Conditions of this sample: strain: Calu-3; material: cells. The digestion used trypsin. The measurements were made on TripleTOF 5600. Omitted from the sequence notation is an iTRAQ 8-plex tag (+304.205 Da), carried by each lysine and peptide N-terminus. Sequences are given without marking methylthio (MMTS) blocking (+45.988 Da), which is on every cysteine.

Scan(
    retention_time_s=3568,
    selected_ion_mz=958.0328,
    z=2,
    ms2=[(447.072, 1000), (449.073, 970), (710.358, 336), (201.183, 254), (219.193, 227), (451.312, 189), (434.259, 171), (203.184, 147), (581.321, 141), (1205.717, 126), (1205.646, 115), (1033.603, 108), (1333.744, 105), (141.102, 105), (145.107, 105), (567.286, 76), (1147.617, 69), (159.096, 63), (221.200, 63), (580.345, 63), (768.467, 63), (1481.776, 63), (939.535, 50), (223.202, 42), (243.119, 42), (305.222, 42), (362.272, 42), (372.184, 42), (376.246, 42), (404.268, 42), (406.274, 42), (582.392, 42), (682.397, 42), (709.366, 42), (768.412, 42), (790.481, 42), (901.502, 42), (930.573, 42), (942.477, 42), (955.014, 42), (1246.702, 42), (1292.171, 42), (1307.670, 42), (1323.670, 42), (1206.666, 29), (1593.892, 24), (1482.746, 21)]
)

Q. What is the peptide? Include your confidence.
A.
- EFEPLLNWMK (almost certain)

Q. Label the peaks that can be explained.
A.
mz,ion
434.259,b1
451.312,y1
581.321,b2
710.358,b3
1033.603,b6
1147.617,b7
1205.717,y7
1481.776,y9

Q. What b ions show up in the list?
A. b1, b2, b3, b6 and b7.

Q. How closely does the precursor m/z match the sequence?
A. Theoretical m/z 958.0340; mass error -1.3 ppm.